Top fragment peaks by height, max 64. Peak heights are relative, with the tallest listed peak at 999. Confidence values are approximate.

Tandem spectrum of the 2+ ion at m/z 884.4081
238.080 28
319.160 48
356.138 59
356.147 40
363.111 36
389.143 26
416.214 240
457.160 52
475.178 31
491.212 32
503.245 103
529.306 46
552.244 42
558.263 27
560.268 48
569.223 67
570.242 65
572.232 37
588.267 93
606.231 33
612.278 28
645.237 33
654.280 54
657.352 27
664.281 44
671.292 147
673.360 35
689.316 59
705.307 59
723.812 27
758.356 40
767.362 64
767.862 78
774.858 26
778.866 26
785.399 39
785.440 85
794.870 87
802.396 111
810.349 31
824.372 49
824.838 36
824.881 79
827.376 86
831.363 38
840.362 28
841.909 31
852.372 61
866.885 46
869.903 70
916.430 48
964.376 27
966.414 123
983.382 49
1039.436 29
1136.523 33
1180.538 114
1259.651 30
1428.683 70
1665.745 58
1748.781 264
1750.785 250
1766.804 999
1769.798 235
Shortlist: no confident match

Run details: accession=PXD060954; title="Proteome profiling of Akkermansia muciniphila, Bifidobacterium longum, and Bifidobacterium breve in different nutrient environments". Sample: Akkermansia muciniphila ATCC BAA-835. Experimental condition: strain: ATCC BAA-835; treatment: monoculture; medium: BHI base medium; material: cell pellet; time: 24 h. The protease used was trypsin. Mass spectrometer: timsTOF Pro.